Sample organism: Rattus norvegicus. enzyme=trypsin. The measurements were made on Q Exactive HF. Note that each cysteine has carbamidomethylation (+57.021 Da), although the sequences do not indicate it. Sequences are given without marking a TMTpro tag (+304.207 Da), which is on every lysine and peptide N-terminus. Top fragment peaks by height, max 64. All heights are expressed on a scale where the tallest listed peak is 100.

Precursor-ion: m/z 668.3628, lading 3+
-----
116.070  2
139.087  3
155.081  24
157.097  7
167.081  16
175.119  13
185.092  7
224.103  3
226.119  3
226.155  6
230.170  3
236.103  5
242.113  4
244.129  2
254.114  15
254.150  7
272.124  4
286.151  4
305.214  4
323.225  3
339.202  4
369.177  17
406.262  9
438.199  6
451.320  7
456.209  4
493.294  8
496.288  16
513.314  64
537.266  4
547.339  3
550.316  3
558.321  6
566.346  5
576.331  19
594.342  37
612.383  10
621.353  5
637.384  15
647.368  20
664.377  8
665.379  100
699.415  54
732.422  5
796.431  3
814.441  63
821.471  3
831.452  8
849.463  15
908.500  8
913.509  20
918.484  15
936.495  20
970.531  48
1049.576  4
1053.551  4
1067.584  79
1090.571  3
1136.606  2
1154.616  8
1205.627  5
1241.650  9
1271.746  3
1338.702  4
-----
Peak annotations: 175.119 [y1]; 513.314 [y4]; 612.383 [y5]; 699.415 [y6]; 814.441 [y7]; 913.509 [y8]; 970.531 [y9]; 1067.584 [y10]; 1154.616 [y11]; 1241.650 [y12]; 1338.702 [y13]; 406.262 [b1]; 493.294 [b2]; 594.342 [b3]; 665.379 [b4]; 849.463 [b6]; 936.495 [b7]; 1090.571 [b9]; 286.151 [y2-NH3]; 496.288 [y4-NH3]; 796.431 [y7-H2O]; 1049.576 [y10-H2O]; 1136.606 [y11-H2O]; 576.331 [b3-H2O]; 647.368 [b4-H2O]; 831.452 [b6-H2O]; 918.484 [b7-H2O]; 566.346 [a3]; 637.384 [a4]; 821.471 [a6]; 908.500 [a7]; 155.081 [internal-PG]; 157.097 [internal-GV]; 167.081 [internal-PS-H2O]; 185.092 [internal-PS]; 224.103 [internal-SPG-H2O]; 242.113 [internal-SPG]; 254.114 [internal-PSS-H2O]; 254.150 [internal-PGV]; 272.124 [internal-PSS]; 339.202 [internal-PLQ]; 369.177 [internal-PSSP]; 456.209 [internal-PGVDS]; 305.214 [whole tag]
What it could be:
1) TSTAPSSPGVDSVPLQR, 0.99
Modifications: only the fixed ones; Elemental formula: C79[13C]7H144N22[15N]2O30; Monoisotopic mass: 2002.0656 Da; Mass error: +0.5 ppm; Share of listed intensity explained: 90%; Backbone bonds with an ion: 14 of 16; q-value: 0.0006; Protein match: Catenin delta 2 (Ctnnd2, F1M787); Neutral mass: 2002.067 Da; Residues the ladder does not order: P14-Q16